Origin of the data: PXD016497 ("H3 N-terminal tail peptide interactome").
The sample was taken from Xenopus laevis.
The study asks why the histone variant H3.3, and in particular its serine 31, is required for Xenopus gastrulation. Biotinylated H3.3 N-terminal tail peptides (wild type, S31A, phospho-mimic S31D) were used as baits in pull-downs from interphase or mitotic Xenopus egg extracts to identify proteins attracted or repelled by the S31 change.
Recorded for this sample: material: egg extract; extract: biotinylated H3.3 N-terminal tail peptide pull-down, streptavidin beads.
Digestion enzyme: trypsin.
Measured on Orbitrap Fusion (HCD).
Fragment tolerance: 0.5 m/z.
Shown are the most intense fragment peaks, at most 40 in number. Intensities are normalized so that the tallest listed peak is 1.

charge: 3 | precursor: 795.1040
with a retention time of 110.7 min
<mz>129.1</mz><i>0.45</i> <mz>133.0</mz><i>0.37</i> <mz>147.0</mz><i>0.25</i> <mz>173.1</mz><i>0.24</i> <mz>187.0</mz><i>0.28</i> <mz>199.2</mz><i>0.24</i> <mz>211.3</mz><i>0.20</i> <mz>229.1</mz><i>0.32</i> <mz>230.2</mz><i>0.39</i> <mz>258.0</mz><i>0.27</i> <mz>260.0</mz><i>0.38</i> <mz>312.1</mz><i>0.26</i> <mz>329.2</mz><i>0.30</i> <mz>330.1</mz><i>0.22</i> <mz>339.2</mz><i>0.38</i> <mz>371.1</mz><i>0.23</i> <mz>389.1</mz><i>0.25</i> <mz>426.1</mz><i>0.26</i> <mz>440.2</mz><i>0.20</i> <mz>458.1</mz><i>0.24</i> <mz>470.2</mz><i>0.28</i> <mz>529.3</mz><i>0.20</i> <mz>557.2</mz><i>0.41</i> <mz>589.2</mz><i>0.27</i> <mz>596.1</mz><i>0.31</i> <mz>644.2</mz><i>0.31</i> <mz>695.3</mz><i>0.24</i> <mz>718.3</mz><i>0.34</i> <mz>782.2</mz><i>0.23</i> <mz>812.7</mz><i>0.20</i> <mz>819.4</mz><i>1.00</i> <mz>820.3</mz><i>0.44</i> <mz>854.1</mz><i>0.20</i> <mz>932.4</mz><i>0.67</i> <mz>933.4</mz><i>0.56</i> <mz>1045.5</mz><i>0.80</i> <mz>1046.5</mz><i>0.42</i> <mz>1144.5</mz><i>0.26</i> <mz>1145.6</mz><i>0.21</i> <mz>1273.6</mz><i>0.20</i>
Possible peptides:
- LDTQVSPLQQEVLLTETVELK (99%)
Mods: none
Molecular formula: C105H179N25O37
Calculated mass: 2382.2894 Da
Share of listed intensity explained: 62%
Stretches of unproven order: L1-D2, T3-Q4, P7-Q10, T17-V18
What each peak is:
- 129.1: y1-H2O
- 147.0: y1
- 229.1: b2
- 260.0: y2
- 312.1: b3-H2O
- 371.1: y3-H2O or b7²⁺
- 389.1: y3
- 440.2: b4-H2O
- 458.1: b4
- 470.2: y4-H2O
- 557.2: b5
- 589.2: y5
- 644.2: b6
- 718.3: y6
- 819.4: y7
- 820.3: y7 iso1
- 932.4: y8
- 1045.5: y9
- 1046.5: y9 iso1
- 1144.5: y10
- 1145.6: y10 iso1
- 1273.6: y11